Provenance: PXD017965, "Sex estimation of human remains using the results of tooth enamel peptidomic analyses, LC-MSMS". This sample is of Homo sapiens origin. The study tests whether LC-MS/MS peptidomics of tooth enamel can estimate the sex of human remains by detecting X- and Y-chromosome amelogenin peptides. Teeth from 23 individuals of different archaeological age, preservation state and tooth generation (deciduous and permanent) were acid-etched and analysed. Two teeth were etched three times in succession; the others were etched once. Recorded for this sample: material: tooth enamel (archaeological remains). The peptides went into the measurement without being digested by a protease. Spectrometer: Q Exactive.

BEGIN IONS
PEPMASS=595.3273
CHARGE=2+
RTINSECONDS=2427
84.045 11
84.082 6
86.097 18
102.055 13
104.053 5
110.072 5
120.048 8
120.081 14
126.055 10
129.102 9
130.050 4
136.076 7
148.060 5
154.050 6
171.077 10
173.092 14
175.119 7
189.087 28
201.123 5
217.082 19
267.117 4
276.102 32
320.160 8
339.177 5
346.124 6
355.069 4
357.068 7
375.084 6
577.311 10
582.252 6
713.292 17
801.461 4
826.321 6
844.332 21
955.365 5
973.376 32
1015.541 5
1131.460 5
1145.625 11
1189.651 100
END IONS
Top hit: TMRQLGSLQR (0.60)
Precursor neutral mass: 1188.640 Da
Fragment ions: parent 1189.651; imm. L/I 86.097; imm. Q-17 84.045; y1 175.119; imm. M 104.053; b9 1015.541; y7 801.461